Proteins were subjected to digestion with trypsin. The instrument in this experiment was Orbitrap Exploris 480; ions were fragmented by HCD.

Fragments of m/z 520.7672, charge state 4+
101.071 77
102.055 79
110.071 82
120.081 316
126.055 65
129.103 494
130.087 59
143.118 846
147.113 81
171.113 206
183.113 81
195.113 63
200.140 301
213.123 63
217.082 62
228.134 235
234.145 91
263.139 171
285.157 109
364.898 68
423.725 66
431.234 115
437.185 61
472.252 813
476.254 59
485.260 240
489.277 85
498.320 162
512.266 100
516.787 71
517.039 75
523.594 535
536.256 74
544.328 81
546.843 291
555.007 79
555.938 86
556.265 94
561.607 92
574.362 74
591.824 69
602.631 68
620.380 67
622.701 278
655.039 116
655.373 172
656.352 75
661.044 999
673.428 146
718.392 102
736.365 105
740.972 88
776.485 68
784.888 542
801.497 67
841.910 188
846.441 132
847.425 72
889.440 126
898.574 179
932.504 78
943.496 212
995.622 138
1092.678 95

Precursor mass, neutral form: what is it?
It is 2079.040 Da, since (m/z − 1.00728) × 4 gives that value.

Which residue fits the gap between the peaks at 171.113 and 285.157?
Gap 114.044: asparagine (N), residue mass 114.043.

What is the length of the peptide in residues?
Peptide length = 18 residues.

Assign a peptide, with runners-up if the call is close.
GINLNPC(+57.02)EHIMEKIQAGR
ID confidence: 99%

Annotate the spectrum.
101.071 → Q immonium
102.055 → E immonium
110.071 → H immonium
143.118 → a(2)
171.113 → b(2)
285.157 → b(3)
431.234 → y(4)
523.594 → y(13)+++
544.328 → y(5)
561.607 → y(14)+++
591.824 → y(10)++
656.352 → y(11)++
736.365 → y(12)++
784.888 → y(13)++
841.910 → y(14)++
889.440 → b(15)++
932.504 → y(8)
Probably co-isolated: TDGEQALKFPPPKVIQVSK, 4+, precursor 521.30. Ions: y(1) 147.113, b(2) 217.082, y(2) 234.145, y(6) 673.428, y(8) 898.574, y(9) 995.622, y(10) 1092.678